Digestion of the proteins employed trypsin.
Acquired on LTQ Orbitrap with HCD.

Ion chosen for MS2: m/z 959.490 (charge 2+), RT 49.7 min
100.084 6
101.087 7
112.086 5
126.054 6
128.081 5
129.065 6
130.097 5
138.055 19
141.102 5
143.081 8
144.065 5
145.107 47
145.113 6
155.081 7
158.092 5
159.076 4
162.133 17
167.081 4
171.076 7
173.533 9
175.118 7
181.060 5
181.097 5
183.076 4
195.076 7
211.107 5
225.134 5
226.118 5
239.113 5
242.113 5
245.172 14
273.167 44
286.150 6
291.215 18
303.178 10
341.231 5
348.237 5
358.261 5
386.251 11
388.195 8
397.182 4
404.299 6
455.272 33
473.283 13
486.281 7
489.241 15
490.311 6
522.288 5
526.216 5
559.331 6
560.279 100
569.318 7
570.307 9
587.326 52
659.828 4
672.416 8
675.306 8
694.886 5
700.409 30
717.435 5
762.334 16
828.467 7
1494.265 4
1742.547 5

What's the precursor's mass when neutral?
Using (m/z − 1.00728) × 2, the mass is 1916.965 Da.

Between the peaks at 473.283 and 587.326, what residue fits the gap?
The observed gap, 114.043, agrees with the residue mass of asparagine (N), 114.043.

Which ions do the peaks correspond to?
175.118 (y1 +R) | 303.178 (y2 +Q) | 489.241 (y3 +E(+57.02)) | 560.279 (y4 +A) | 675.306 (y5 +D) | 762.334 (y6 +S) | 273.167 (b1 +(+144.10)-Q) | 386.251 (b2 +I) | 473.283 (b3 +S) | 587.326 (b4 +N) | 700.409 (b5 +L) | 828.467 (b6 +Q) | 158.092 (y1-NH3) | 286.150 (y2-NH3) | 455.272 (b3-H2O) | 569.318 (b4-H2O) | 245.172 (a1) | 559.331 (a4) | 672.416 (a5) | 112.086 (imm(R-NH3)) | 145.107 (tag ion)

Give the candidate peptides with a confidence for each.
(+144.10)-QISNLQQSISDAE(+57.02)QR
Match confidence: very likely, 90%
Close rivals: none

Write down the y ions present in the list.
y1, y2, y3, y4, y5 and y6.